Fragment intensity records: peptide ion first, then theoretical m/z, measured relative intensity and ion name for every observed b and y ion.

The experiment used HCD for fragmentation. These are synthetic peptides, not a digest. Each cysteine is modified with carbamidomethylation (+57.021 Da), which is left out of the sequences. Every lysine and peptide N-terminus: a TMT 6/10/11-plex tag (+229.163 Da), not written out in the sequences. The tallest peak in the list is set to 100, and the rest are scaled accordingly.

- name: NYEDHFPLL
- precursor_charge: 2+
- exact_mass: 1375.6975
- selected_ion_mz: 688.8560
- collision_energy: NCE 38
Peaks
751.3460 : 100 [b4]
444.7061 : 56 [b5(2+)]
888.4049 : 37 [b5]
342.2387 : 22 [y3]
245.1860 : 13 [y2]
636.3190 : 11 [b3]
518.2403 : 10 [b6(2+)]
344.2131 : 7 [b1]
507.2765 : 7 [b2]
1035.4733 : 7 [b6]
566.7667 : 4 [b7(2+)]
489.3072 : 3 [y4]

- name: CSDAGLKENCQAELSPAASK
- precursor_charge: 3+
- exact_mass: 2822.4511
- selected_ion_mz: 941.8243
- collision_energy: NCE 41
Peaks
702.4348 : 100 [y5]
592.2598 : 84 [b3]
463.3078 : 53 [y2]
376.2757 : 46 [y1]
789.4668 : 40 [y6]
534.3448 : 39 [y3]
961.4611 : 34 [b13(2+)]
390.2009 : 26 [b1]
861.4212 : 26 [b11(2+)]
717.3766 : 22 [b9(2+)]
605.3820 : 21 [y4]
720.3184 : 21 [b5]
896.9398 : 20 [b12(2+)]
595.8338 : 17 [b7(2+)]
902.5508 : 17 [y7]
663.2969 : 14 [b4]
797.3919 : 14 [b10(2+)]
833.4025 : 14 [b6]
477.2329 : 10 [b2]
660.3551 : 10 [b8(2+)]
1102.6306 : 10 [y9]

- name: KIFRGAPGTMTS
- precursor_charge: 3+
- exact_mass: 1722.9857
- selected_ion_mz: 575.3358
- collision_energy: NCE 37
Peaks
693.9348 : 100 [b9(2+)]
207.0975 : 46 [y2]
643.4109 : 40 [b8(2+)]
104.0524 : 38 [M immonium]
759.4550 : 24 [b10(2+)]
106.0499 : 14 [y1]
566.3738 : 13 [b6(2+)]
502.3445 : 8 [b4(2+)]
294.2177 : 5 [b1(2+)]
614.9001 : 5 [b7(2+)]
530.8552 : 4 [b5(2+)]
587.4281 : 4 [b1]
350.7597 : 3 [b2(2+)]
593.2599 : 3 [y6]
338.1380 : 2 [y3]
424.2939 : 2 [b3(2+)]
809.9788 : 2 [b11(2+)]
1131.7402 : 2 [b6]
1386.8622 : 2 [b9]
700.5121 : 1 [b2]
847.5806 : 1 [b3]

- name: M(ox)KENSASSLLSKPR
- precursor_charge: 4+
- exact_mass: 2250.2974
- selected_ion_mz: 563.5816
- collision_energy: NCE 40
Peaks
625.7070 : 100 [y13(3+)]
272.1717 : 81 [y2]
938.0568 : 81 [y13(2+)]
716.4617 : 58 [y4]
175.1190 : 54 [y1]
829.5457 : 42 [y5]
558.8505 : 27 [y8(2+)]
594.3691 : 27 [y9(2+)]
1116.6938 : 27 [y8]
637.8851 : 23 [y10(2+)]
694.9066 : 23 [y11(2+)]
759.4279 : 23 [y12(2+)]
358.7345 : 19 [y4(2+)]
515.3345 : 19 [y7(2+)]
655.3447 : 19 [b8(2+)]
1029.6617 : 19 [y7]
415.2765 : 15 [y5(2+)]
315.2184 : 12 [y3(2+)]
471.8185 : 12 [y6(2+)]
532.7942 : 12 [b5(2+)]
611.8287 : 12 [b7(2+)]
1187.7310 : 12 [y9]
432.2567 : 8 [b3(2+)]
489.2781 : 8 [b4(2+)]
568.3127 : 8 [b6(2+)]
711.8868 : 8 [b9(2+)]
1274.7629 : 8 [y10]
377.2056 : 4 [b1]
693.0692 : 4 [b13(3+)]
1388.8059 : 4 [y11]
1517.8485 : 4 [y12]

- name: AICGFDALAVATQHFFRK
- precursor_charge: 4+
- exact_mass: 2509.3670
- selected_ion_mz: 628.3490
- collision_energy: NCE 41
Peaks
631.3435 : 100 [b4]
717.4144 : 97 [y10(2+)]
632.3616 : 94 [y8(2+)]
893.4388 : 88 [b6]
574.3220 : 63 [b3]
681.8958 : 62 [y9(2+)]
964.4760 : 55 [b7]
414.2914 : 50 [b2]
376.2757 : 32 [y1]
596.8431 : 31 [y7(2+)]
301.2073 : 28 [b1]
809.4750 : 24 [y12(2+)]
773.9564 : 22 [y11(2+)]
546.3192 : 21 [y6(2+)]
482.2899 : 13 [y5(2+)]
778.4119 : 11 [b5]

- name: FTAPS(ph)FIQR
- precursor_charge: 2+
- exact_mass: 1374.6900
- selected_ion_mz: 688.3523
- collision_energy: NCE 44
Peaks
175.1190 : 100 [y1]
549.3234 : 80 [b3]
478.2863 : 68 [b2]
377.2386 : 43 [b1]
303.1775 : 15 [y2]
563.3300 : 11 [y4]
416.2616 : 10 [y3]
646.3762 : 3 [b4]

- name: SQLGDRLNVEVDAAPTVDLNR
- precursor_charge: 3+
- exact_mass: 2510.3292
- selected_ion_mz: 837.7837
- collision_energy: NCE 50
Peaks
175.1190 : 100 [y1]
402.2459 : 94 [y3]
445.2608 : 71 [b2]
730.3933 : 56 [b5]
778.4175 : 56 [b12(2+)]
317.2022 : 41 [b1]
558.3448 : 36 [b3]
671.3698 : 28 [b10(2+)]
956.5160 : 22 [y9]
814.4418 : 20 [y7]
615.3663 : 19 [b4]
557.3143 : 18 [b8(2+)]
289.1619 : 15 [y2]
517.2729 : 11 [y4]
616.3413 : 9 [y5]
717.3890 : 9 [y6]
1398.7223 : 9 [y13]
443.7508 : 8 [b6(2+)]
606.8485 : 8 [b9(2+)]
813.9361 : 6 [b13(2+)]
720.9041 : 5 [b11(2+)]
885.4789 : 5 [y8]
1555.8278 : 5 [b12]
886.4944 : 3 [b6]
1055.5525 : 3 [b18(2+)]
1071.5430 : 3 [y10]
1170.6113 : 3 [y11]
1341.7324 : 3 [b10]
849.4547 : 2 [b14(2+)]
1212.6898 : 2 [b9]
1299.6539 : 2 [y12]
1512.7653 : 2 [y14]

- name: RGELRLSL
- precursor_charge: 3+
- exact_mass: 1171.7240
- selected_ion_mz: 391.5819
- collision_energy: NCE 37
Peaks
286.6713 : 100 [b3(2+)]
132.1019 : 95 [y1]
219.1339 : 76 [y2]
488.3191 : 67 [y4]
343.2133 : 52 [b4(2+)]
601.4032 : 43 [y5]
193.6393 : 38 [b1(2+)]
787.4672 : 33 [y7]
421.2639 : 19 [b5(2+)]
685.4194 : 19 [b4]
572.3354 : 14 [b3]
222.1500 : 10 [b2(2+)]
477.8059 : 5 [b6(2+)]
730.4457 : 5 [y6]

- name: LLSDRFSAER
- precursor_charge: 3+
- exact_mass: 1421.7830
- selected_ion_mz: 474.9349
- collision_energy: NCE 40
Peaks
175.1190 : 100 [y1]
462.2307 : 41 [y4]
343.2543 : 40 [b1]
609.2991 : 35 [y5]
383.2037 : 32 [y6(2+)]
658.3973 : 28 [b4]
456.3383 : 24 [b2]
375.1987 : 16 [y3]
543.3704 : 13 [b3]
407.7528 : 11 [b5(2+)]
624.8429 : 10 [b9(2+)]
524.8030 : 9 [b7(2+)]
540.7753 : 9 [y9(2+)]
304.1616 : 6 [y2]
560.3217 : 5 [b8(2+)]
484.2332 : 4 [y8(2+)]
440.7172 : 2 [y7(2+)]
481.2870 : 2 [b6(2+)]

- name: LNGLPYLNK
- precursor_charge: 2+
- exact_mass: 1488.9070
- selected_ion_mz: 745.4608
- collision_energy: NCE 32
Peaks
863.5188 : 100 [y5]
627.4027 : 76 [b4]
514.3187 : 27 [b3]
343.2543 : 26 [b1]
490.3187 : 18 [y2]
376.2757 : 16 [y1]
1147.6672 : 16 [y8]
457.2972 : 13 [b2]
603.4027 : 12 [y3]
1033.6244 : 9 [y7]
887.5188 : 8 [b6]
1000.6029 : 8 [b7]
766.4661 : 5 [y4]
1114.6458 : 5 [b8]
976.6029 : 4 [y6]
432.2631 : 2 [y5(2+)]
724.4555 : 2 [b5]

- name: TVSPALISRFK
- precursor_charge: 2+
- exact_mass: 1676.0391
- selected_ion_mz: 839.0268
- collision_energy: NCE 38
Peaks
331.2179 : 100 [b1]
376.2757 : 69 [y1]
430.2863 : 69 [b2]
517.3184 : 62 [b3]
1160.7354 : 54 [y8]
1247.7673 : 46 [y9]
1346.8357 : 25 [y10]
523.3442 : 18 [y2]
685.4082 : 17 [b5]
798.4922 : 15 [b6]
577.8584 : 12 [b9(2+)]
766.4773 : 11 [y4]
911.5764 : 10 [b7]
580.8713 : 9 [y8(2+)]
879.5613 : 8 [y5]
992.6454 : 8 [y6]
624.3873 : 7 [y9(2+)]
651.3926 : 7 [b10(2+)]
673.9215 : 6 [y10(2+)]
679.4453 : 4 [y3]
1063.6825 : 3 [y7]

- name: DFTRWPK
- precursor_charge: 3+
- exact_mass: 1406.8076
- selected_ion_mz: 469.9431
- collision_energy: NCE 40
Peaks
473.3285 : 100 [y2]
376.2757 : 47 [y1]
345.1971 : 39 [b1]
375.2108 : 30 [b4(2+)]
492.2656 : 26 [b2]
532.3162 : 23 [y6(2+)]
593.3132 : 20 [b3]
659.4078 : 12 [y3]
237.1679 : 9 [y2(2+)]
458.7820 : 3 [y5(2+)]
408.2581 : 2 [y4(2+)]
468.2505 : 2 [b5(2+)]
749.4144 : 2 [b4]

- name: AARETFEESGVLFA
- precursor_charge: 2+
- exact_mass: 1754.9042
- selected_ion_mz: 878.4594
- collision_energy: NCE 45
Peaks
301.2073 : 100 [b1]
237.1234 : 92 [y2]
517.7770 : 72 [b7(2+)]
372.2444 : 68 [b2]
582.2983 : 63 [b8(2+)]
654.3251 : 56 [b10(2+)]
625.8144 : 49 [b9(2+)]
1034.5469 : 35 [b7]
528.3455 : 34 [b3]
905.5042 : 21 [b6]
758.4358 : 17 [b5]
1163.5895 : 17 [b8]